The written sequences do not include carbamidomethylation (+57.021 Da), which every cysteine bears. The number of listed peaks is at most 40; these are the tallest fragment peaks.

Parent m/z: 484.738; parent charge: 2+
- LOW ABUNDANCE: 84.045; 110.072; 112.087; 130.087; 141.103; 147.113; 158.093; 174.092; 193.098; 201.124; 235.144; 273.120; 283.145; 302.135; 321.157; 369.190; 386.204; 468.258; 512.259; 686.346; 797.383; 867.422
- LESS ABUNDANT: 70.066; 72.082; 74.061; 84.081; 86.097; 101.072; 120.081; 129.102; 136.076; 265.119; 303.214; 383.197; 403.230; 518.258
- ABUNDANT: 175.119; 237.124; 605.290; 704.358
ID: TYVSDIDR [almost certain, 99%]
Mods: none; Calculated monoisotopic mass: 967.4611 Da; Backbone bonds with an ion: 6 of 7; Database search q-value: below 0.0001; From protein: Fe-S cluster assembly protein SufB (sufB, A0A0B7GT40); Residues: 30-37; Order not shown by the fragments: I6-D7
Ions assigned:
72.082  immonium V
74.061  a1
86.097  immonium L/I
112.087  immonium R-NH3
136.076  immonium Y
158.093  y1-NH3
175.119  y1
237.124  a2
265.119  b2
273.120  y2-NH3
302.135  int. VSD
386.204  y3-NH3
403.230  y3
518.258  y4
605.290  y5
686.346  y6-H2O
704.358  y6
867.422  y7

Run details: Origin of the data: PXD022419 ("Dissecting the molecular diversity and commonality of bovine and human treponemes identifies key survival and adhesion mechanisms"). The sample: organism: Treponema phagedenis; material: cell pellet. The peptides result from digestion with trypsin. Measured on Q Exactive.